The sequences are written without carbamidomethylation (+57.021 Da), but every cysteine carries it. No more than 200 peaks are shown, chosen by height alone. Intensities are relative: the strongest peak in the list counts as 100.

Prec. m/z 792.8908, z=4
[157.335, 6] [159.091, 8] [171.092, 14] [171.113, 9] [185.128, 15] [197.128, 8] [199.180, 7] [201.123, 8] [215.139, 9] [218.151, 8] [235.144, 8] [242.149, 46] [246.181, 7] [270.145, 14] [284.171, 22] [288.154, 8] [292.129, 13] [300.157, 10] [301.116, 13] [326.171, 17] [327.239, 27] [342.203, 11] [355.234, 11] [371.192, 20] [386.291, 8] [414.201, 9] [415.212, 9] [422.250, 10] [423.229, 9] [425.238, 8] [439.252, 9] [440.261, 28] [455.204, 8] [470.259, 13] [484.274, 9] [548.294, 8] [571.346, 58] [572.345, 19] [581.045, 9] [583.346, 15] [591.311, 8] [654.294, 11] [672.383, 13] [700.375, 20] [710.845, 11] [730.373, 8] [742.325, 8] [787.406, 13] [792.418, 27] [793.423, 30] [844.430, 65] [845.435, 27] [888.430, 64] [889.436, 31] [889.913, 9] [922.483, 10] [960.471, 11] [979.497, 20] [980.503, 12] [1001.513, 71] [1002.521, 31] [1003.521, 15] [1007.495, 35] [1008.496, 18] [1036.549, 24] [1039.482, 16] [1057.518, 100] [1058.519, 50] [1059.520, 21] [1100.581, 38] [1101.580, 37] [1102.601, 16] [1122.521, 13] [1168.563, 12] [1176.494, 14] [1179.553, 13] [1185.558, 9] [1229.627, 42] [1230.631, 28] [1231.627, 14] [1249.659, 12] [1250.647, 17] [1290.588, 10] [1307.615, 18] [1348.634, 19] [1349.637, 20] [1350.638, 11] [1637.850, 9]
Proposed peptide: RPVSPYSGYN[Deamidated]GQLLTSVYQPTEMALMHK (0.99)
Modified residues: deamidation on N10; Theoretical neutral mass: 3167.5420 Da; Precursor error: -2.5 ppm; Explained intensity: 38%; Protein: G-protein coupled receptor family C group 5 member C (GPRC5C, Q9NQ84); Position in protein: 353-380; Organism: Homo sapiens
Fragment annotation: y2 at 284.171, y3 at 415.212, y6 at 730.373, y8 at 960.471, y9 at 1057.518, y11 at 1348.634, b4 at 440.261, b6 at 700.375, b7 at 787.406, b8 at 844.430, b9 at 1007.495, b10 at 1122.521, b11 at 1179.553, b13++ at 710.845, y16-H2O++ at 922.483, b4-H2O at 422.250, b8-NH3++ at 414.201, a6 at 672.383, a9 at 979.497, TSV-H2O internal at 270.145, TSV internal at 288.154, N[Deamidated]GQ internal at 301.116, QLL internal at 355.234, b8 iso1 at 845.435, a9 iso1 at 980.503, b9 iso1 at 1008.496, y9 iso1 at 1058.519, y9 iso2 at 1059.520, y11 iso1 at 1349.637, y11 iso2 at 1350.638

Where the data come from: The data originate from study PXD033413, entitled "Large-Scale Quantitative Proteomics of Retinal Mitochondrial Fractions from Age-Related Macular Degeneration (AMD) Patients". Species sampled: Homo sapiens. Conditions of this sample: material: retinal pigment epithelium, organelle-enriched fraction; clinical group: early AMD (Minnesota Grading System stage 2). For digestion, trypsin was used. Data were collected on Orbitrap Fusion Lumos.